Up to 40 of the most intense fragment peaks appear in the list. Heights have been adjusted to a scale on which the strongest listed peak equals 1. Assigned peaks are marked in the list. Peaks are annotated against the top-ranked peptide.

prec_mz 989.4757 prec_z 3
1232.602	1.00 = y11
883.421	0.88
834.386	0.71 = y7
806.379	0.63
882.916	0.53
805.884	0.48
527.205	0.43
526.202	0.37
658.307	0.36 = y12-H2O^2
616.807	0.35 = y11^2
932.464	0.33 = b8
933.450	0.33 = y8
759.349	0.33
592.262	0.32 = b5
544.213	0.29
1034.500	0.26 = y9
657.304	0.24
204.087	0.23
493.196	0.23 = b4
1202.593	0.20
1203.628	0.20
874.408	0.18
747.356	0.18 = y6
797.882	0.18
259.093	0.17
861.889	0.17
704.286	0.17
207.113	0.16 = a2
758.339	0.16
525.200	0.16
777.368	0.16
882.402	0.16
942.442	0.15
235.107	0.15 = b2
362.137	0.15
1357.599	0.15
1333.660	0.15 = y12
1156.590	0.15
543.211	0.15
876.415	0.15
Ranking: {"SFEEVINIVGQTSDNTPTTVSQDVEEK": "high"}
Molecular formula: C125H200N32O51
Calculated mass: 2965.4040 Da
Mass error: +0.4 ppm
Protein: Serine/threonine-protein kinase/endoribonuclease IRE1 (Ern1, Q9EQY0)
Protein positions: 401-427
Protein's organism: Mus musculus

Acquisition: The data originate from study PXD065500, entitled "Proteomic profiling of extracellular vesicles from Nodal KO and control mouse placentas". Organism: Mus musculus. Sample details: material: placental extracellular vesicles; time: embryonic day 10.5; extract: size exclusion chromatography EVs, gel band. Protein digestion was performed with trypsin. Run on Orbitrap Fusion.